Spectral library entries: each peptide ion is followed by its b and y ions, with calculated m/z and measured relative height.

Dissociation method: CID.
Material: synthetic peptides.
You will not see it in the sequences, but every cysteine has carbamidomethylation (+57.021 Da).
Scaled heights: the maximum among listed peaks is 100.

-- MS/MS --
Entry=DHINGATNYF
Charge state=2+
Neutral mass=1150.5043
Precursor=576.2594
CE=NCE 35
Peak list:
166.09[9] y1
253.09[22] b2
269.12[1] b5^2
329.15[8] y2
355.17[1] b7^2
366.18[2] b3
412.19[4] b8^2
443.19[8] y3
480.22[26] b4
493.72[100] b9^2
518.75[4] y9^2
537.24[7] b5
544.24[18] y4
608.28[11] b6
615.28[1] y5
672.30[2] y6
709.33[8] b7
786.34[3] y7
823.37[15] b8
899.43[18] y8
986.43[41] b9
1036.48[1] y9

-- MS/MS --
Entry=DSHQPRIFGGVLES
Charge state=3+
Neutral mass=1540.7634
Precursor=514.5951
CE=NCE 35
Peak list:
170.57[1] b3^2
203.07[1] b2
234.60[1] b4^2
235.09[5] y2
283.12[1] b5^2
340.13[2] b3
348.18[3] y3
361.17[1] b6^2
468.18[7] b4
489.27[4] y9^2
491.25[4] b8^2
519.76[1] b9^2
537.80[1] y10^2
548.27[4] b10^2
561.29[1] y6
565.24[1] b5
597.80[52] b11^2
601.83[2] y11^2
654.35[78] b12^2
670.36[3] y12^2
708.36[1] y7
718.87[100] b13^2
721.34[2] b6
821.44[1] y8
834.42[1] b7
977.54[1] y9
981.49[1] b8
1038.51[1] b9
1074.59[1] y10
1095.53[1] b10
1194.60[1] b11
1202.65[1] y11
1307.69[1] b12

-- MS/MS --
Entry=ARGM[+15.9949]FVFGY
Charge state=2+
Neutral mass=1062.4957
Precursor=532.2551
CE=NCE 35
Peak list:
182.08[24] y1
228.15[1] b2
239.10[46] y2
285.17[1] b3
339.67[1] b6^2
386.17[81] y3
413.21[8] b7^2
432.20[11] b4
441.72[25] b8^2
485.24[7] y4
579.27[8] b5
632.31[4] y5
678.34[100] b6
825.41[79] b7
836.36[3] y7
882.43[40] b8

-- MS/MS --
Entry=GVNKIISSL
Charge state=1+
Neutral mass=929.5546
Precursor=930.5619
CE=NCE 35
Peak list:
271.14[2] b3
306.17[1] y3
399.24[16] b4
419.25[1] y4
512.32[78] b5
532.33[1] y5
625.40[100] b6
660.43[6] y6
712.44[46] b7
774.47[10] y7
799.47[57] b8
873.54[1] y8

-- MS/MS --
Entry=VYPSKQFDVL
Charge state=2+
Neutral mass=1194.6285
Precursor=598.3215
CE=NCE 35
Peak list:
231.17[1] y2
263.14[8] b2
288.16[1] b5^2
346.20[1] y3
352.19[1] b6^2
360.19[1] b3
375.21[1] y6^2
425.73[1] b7^2
447.22[1] b4
467.26[100] y8^2
483.24[1] b8^2
493.27[1] y4
532.77[16] b9^2
548.79[2] y9^2
575.32[1] b5
621.32[1] y5
703.38[1] b6
749.42[1] y6
836.45[1] y7
850.45[1] b7
933.50[30] y8
965.47[2] b8
1064.54[1] b9